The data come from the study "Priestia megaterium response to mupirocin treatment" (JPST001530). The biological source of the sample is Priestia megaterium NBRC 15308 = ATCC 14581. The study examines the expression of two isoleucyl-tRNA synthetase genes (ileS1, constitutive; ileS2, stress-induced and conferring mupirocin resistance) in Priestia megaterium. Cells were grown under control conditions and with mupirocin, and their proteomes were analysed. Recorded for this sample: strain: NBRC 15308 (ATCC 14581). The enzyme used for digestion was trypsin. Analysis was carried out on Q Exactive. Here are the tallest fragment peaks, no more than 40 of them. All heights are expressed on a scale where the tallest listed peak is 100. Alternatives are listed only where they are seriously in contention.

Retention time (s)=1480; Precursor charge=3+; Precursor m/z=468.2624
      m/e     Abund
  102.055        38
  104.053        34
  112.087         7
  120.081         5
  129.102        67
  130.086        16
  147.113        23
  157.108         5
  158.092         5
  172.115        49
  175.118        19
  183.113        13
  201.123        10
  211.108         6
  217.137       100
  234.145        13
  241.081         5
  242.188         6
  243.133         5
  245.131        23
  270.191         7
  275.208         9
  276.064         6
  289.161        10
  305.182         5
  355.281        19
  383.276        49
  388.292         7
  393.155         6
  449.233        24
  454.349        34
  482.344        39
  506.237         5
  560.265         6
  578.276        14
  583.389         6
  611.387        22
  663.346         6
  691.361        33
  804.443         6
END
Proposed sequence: RLLVEEGCDIKK
Confidence: secure
Mods: none
Elemental formula: C60H107N17O19S
Precursor mass error: +0.3 ppm
Explained intensity: 47%
Backbone bonds with an ion: 8 of 11
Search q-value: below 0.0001
Protein: Succinate--CoA ligase [ADP-forming] subunit beta (sucC, A0A0B6AYZ8)
Species: Priestia megaterium
Residues whose order the peaks leave open: R1-L2, G7-D9
Annotated peaks:
102.055,immonium E
112.087,immonium R-NH3
129.102,y1-H2O
130.086,y1-NH3
147.113,y1
270.191,b2
275.208,y2
276.064,GCD internal
355.281,a3
383.276,b3
388.292,y3
454.349,a4
482.344,b4
583.389,a5
611.387,b5
663.346,y6
Another precursor seems to contribute: MLLEGSASK (2+, m/z 468.25): y2 234.145, b2 245.131, y3 305.182, y5 449.233, y6 578.276, y7 691.361, y8 804.443